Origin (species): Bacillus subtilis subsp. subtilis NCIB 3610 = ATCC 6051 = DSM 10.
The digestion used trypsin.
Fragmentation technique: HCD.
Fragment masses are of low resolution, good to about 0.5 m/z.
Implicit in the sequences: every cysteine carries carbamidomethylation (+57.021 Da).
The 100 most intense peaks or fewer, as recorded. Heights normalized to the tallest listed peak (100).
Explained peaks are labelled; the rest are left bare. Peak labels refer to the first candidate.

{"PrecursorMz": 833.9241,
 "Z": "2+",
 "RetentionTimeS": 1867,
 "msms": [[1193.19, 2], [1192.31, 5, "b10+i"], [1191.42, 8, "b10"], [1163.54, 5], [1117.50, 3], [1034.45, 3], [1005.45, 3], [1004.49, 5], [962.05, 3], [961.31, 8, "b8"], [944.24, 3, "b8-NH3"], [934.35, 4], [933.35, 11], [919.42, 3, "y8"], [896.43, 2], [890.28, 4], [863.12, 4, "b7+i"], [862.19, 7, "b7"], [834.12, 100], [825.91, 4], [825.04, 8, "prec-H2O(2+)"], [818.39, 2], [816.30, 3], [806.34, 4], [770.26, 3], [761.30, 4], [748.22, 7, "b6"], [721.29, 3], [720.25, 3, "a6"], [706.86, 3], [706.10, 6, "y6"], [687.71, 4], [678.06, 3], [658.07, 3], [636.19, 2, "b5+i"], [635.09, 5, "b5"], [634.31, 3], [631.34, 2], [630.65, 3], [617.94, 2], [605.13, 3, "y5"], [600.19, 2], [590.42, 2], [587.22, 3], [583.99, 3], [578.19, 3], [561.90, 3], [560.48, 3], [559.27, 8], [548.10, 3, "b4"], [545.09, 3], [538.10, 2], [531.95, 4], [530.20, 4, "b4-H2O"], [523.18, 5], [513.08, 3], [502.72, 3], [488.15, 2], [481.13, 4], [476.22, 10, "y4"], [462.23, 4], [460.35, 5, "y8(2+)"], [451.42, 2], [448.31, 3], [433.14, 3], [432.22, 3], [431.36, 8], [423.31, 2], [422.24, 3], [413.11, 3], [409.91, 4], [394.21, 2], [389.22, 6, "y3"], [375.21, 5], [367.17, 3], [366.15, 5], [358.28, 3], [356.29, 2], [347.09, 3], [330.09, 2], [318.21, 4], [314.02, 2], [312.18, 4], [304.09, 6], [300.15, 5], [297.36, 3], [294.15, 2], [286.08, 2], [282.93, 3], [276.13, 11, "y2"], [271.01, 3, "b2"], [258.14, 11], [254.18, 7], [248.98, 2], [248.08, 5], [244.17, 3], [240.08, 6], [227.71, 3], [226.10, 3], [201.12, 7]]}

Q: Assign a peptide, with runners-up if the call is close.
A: NRYNSINVTESLEK
Confidence: high

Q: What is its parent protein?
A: ComE operon protein 4 (comER, P39696), residues 45 to 58.

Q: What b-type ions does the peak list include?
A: b2, b4, b5, b6, b7, b8 and b10.

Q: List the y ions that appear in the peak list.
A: y2, y3, y4, y5, y6 and y8.

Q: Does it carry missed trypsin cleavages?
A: Missed after R2; count 1.